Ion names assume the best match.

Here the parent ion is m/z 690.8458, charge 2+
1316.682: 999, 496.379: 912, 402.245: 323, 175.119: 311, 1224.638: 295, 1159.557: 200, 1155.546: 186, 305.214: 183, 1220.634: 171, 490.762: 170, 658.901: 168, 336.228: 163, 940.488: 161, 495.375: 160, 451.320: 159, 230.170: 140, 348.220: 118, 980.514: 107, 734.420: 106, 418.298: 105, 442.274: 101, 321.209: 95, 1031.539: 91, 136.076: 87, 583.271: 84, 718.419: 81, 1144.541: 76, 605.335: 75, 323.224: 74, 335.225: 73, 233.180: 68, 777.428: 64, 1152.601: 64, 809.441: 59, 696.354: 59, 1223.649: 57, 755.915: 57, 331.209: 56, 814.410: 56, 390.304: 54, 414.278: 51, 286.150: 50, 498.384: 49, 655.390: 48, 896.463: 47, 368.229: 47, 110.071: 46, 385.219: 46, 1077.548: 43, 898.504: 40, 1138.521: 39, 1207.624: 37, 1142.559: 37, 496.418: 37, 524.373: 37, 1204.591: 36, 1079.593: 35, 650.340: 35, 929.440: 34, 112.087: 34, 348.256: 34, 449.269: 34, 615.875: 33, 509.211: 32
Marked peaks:
175.119	y1
583.271	b2
696.354	b3
809.441	b4
896.463	b5
734.420	y6-CH4SO
112.087	immonium R-NH3
136.076	immonium Y
305.214	intact tag
Peptide call: [TMTpro]-M[Dioxidation]DILSYM[Oxidation]R
Assignment confidence: tentative

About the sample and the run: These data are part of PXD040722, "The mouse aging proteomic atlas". The sample was obtained from Mus musculus. Experimental condition: strain: C57BL/6J; genotype: wild type; mixed in run: ages 6, 15, 24 and 30 months. Proteins were cut into peptides with trypsin. Measured on Orbitrap Fusion Lumos.